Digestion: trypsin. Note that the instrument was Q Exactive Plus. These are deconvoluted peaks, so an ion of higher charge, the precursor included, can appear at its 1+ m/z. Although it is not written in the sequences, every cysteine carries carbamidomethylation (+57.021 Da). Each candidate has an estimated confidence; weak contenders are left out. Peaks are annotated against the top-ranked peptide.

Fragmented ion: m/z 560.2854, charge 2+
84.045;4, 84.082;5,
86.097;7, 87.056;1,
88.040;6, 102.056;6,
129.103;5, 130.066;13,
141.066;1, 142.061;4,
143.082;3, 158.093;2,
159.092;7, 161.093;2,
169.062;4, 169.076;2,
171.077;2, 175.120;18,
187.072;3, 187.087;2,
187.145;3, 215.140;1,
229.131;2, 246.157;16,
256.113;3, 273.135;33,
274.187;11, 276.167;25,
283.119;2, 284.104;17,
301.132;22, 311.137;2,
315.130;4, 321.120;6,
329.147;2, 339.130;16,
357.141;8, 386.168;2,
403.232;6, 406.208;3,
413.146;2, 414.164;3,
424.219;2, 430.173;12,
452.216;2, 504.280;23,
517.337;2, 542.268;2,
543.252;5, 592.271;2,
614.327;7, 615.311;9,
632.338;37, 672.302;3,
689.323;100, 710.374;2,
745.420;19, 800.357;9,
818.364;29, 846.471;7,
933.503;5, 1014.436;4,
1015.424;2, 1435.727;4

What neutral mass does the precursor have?
Subtract 1.00728 from the m/z and multiply the result by 2: 1118.556 Da.

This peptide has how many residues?
10 amino acid residues.

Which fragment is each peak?
84.045 is imm(E-H2O) | 86.097 is imm(L/I) | 102.056 is a1 | 158.093 is y1-NH3 | 169.062 is b2-H2O | 175.120 is y1 | 187.072 is b2 | 274.187 is y2 | 357.141 is b4-H2O | 403.232 is y3 | 504.280 is y4 | 614.327 is y5-H2O | 615.311 is y5-NH3 | 632.338 is y5 | 745.420 is y6 | 846.471 is y7 | 933.503 is y8

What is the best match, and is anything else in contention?
EGSTLQTEVR - 99%

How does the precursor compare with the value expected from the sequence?
theoretical_mz=560.2857; error=-0.5 ppm.